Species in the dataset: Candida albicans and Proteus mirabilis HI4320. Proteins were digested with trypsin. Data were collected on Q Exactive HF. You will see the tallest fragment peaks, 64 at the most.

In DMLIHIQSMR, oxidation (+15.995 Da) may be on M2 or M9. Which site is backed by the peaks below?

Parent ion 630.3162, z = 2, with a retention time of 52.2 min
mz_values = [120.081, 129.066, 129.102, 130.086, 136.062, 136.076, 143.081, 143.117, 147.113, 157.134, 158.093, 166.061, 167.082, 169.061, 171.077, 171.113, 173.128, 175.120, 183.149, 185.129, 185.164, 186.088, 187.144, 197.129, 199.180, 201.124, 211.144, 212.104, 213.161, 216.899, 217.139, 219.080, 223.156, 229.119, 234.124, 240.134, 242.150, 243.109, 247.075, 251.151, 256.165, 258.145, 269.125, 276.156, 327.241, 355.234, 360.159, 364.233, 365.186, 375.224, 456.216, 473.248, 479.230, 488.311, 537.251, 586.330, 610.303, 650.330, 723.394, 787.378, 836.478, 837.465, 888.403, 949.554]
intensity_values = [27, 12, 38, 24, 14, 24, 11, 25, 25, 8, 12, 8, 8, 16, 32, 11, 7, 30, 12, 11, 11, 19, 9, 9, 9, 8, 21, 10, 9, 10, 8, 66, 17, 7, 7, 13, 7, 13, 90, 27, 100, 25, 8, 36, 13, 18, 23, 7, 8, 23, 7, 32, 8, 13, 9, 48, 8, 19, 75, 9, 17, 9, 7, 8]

M9 carries the modification: DMLIHIQSM[+15.9949]R. There is a fit between b2 at 247.075, b4 at 473.248 and b6 at 723.394 and M9, and none between b2 at 247.075, b4 at 473.248 and b6 at 723.394 and M2.

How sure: very high
Assignments: 175.120 y1, 537.251 y4, 650.330 y5, 787.378 y6, 247.075 b2, 360.159 b3, 473.248 b4, 610.303 b5, 723.394 b6, 158.093 y1-NH3, 586.330 y5-CH4SO, 836.478 y7-CH4SO, 949.554 y8-CH4SO, 219.080 a2, 364.233 internal LIH